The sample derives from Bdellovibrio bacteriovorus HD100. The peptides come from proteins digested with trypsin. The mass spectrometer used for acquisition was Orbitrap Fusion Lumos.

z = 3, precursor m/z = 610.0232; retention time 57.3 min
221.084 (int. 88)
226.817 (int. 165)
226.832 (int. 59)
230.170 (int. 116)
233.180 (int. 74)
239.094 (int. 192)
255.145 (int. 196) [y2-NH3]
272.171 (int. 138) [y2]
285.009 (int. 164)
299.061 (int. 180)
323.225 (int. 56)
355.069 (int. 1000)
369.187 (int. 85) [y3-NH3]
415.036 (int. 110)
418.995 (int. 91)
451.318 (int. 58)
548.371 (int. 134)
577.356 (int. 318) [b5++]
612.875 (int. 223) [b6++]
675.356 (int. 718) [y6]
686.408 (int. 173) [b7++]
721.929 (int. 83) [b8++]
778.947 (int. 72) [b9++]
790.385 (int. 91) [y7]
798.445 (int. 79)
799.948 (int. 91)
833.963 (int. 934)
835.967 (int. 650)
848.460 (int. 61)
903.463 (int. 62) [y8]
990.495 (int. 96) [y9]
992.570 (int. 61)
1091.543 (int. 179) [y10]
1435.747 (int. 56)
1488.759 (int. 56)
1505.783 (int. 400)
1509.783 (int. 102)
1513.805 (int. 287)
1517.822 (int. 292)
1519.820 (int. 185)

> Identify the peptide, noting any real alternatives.
(+304.21)-K(+304.21)TSLDAFANPR
Certainty: 99%

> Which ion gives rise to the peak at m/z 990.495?
The ion y9 accounts for m/z 990.495: the last 9 residues (SLDAFANPR), charge 1+.

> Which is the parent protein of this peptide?
DNA gyrase subunit A (gyrA, Q6MRR7), residues 624 to 634.